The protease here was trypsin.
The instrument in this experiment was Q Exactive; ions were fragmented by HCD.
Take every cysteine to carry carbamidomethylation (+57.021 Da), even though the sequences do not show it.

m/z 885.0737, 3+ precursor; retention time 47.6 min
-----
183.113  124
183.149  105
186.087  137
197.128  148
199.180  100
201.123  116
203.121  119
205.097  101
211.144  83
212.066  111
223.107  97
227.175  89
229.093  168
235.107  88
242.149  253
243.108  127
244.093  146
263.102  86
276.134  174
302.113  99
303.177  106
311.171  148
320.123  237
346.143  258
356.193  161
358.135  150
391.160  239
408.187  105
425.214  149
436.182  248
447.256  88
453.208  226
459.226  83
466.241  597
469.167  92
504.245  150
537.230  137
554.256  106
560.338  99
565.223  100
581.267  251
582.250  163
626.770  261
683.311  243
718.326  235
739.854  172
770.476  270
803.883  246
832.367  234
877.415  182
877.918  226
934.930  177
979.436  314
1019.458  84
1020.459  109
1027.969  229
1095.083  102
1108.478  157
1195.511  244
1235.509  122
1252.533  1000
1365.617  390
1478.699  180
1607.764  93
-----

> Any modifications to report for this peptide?
No modifications to list.

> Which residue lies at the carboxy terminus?
Residue: arginine (R).

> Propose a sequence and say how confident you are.
1) LGANNEWDFGALLGSEFNHDYQR: 0.99

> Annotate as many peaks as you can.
[(186.087, "internal AN"), (199.180, "internal LL-CO"), (205.097, "internal FG"), (227.175, "internal LL"), (229.093, "internal NN"), (235.107, "internal DF-CO"), (242.149, "b3"), (243.108, "internal GAN"), (244.093, "internal NE"), (263.102, "internal DF"), (276.134, "internal FGA"), (302.113, "internal WD"), (303.177, "y2"), (320.123, "internal DFG"), (356.193, "b4"), (358.135, "internal NNE"), (391.160, "internal EFN"), (453.208, "b5-NH3"), (466.241, "y3"), (581.267, "y4"), (582.250, "b6-NH3"), (626.770, "y10^2"), (683.311, "y11^2"), (718.326, "y5"), (739.854, "y12^2"), (803.883, "y14^2"), (832.367, "y6"), (877.415, "y15^2"), (877.918, "y15^2 13C"), (934.930, "y16^2"), (979.436, "y7"), (1019.458, "y17-NH3^2"), (1027.969, "y17^2"), (1108.478, "y8"), (1195.511, "y9"), (1235.509, "y10-NH3"), (1252.533, "y10"), (1365.617, "y11"), (1478.699, "y12")]

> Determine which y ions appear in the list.
y2, y3, y4, y5, y6, y7, y8, y9, y10, y11, y12, y14, y15, y16 and y17.

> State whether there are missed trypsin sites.
Missed cleavages: none.